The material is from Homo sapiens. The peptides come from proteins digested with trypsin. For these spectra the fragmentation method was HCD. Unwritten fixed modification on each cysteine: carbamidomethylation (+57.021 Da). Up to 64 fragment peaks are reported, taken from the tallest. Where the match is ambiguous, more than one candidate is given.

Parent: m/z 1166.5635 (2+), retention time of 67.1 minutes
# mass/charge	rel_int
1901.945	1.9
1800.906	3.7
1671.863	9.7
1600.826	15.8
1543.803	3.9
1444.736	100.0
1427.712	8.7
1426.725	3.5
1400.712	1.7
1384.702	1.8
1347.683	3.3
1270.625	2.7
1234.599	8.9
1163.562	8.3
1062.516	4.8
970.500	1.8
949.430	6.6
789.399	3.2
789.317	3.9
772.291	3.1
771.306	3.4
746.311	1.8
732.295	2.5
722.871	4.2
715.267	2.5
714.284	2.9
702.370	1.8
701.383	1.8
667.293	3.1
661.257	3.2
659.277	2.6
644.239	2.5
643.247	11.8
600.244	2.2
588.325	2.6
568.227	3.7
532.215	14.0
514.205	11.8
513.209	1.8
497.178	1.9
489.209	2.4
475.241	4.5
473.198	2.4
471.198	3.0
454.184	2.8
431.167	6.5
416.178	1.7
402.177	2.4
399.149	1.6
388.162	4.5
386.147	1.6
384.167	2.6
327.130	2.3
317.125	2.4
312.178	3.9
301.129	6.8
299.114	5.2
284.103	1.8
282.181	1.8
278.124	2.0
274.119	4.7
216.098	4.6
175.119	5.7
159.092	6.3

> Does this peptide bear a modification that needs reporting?
Yes, record carbamylation on the N-terminus.

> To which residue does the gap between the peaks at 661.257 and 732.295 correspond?
Here the gap is 71.038, a match for alanine (A) with its residue mass of 71.037.

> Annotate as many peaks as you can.
Imm-W (159.092); y(1) (175.119); NT internal (216.098); PLA internal (282.181); b(2)-H2O (299.114); WN internal (301.129); y(2) (312.178); b(2) (317.125); WNT-H2O internal (384.167); WNT internal (402.177); NTEA internal (416.178); b(3) (431.167); y(3) (475.241); b(4)-H2O (514.205); b(4) (532.215); y(4) (588.325); b(5)-H2O (643.247); b(5) (661.257); y(5) (702.370); b(6)-H2O (714.284); b(6)-NH3 (715.267); y(12)++ (722.871); b(6) (732.295); b(7)-H2O (771.306); b(7)-NH3 (772.291); b(7) (789.317); y(6) (789.399); y(7) (949.430); y(8) (1062.516); y(9) (1163.562); y(10) (1234.599); y(11) (1347.683); y(12)-H2O (1426.725); y(12)-NH3 (1427.712); y(12) (1444.736); y(13) (1543.803); y(14) (1600.826); y(15) (1671.863); y(16) (1800.906); y(17) (1901.945)

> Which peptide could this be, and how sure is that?
[Carbamyl]-SWNTEAGVPLATLCSNLYHR, very high

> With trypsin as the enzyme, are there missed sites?
No missed sites.